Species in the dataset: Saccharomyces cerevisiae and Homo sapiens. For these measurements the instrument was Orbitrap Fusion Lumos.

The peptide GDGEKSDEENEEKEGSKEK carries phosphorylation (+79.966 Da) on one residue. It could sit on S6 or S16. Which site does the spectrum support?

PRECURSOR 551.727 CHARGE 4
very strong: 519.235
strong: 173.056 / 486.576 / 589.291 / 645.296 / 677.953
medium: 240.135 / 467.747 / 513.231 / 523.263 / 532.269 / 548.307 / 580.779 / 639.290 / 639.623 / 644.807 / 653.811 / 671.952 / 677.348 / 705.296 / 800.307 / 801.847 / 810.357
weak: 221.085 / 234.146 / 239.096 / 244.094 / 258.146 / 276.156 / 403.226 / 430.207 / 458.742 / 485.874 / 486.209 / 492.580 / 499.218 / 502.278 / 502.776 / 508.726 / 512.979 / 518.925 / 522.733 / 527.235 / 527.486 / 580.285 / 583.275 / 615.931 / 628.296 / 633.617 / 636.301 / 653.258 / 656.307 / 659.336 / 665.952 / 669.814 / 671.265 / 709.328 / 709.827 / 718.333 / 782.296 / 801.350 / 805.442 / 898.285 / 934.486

A modification at S6 accounts for y10(2+) at 589.291, y11(2+) at 653.811 and y6 at 677.348, whereas one at S16 does not. The modification is on S6: GDGEKS(ph)DEENEEKEGSKEK.

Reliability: 99%
Peak annotations: 173.056 b2; 244.094 int. EN; 258.146 y2-H2O; 276.156 y2; 403.226 y7(2+); 458.742 y8-H2O(2+); 467.747 y8(2+); 523.263 y9-H2O(2+); 527.235 precursor-H3PO4(4+); 527.486 precursor-H3PO4(4+) 13C; 532.269 y9(2+); 548.307 y5; 580.285 y10-H2O(2+); 580.779 y10-NH3(2+); 589.291 y10(2+); 615.931 y15(3+); 644.807 y11-H2O(2+); 645.296 y11-NH3(2+); 653.811 y11(2+); 659.336 y6-H2O; 671.265 b7-H3PO4; 677.348 y6; 677.953 y17(3+); 709.328 y12-H2O(2+); 709.827 y12-NH3(2+); 718.333 y12(2+); 800.307 b8-H3PO4; 805.442 y7; 810.357 y14-H3PO4(2+); 898.285 b8; 934.486 y8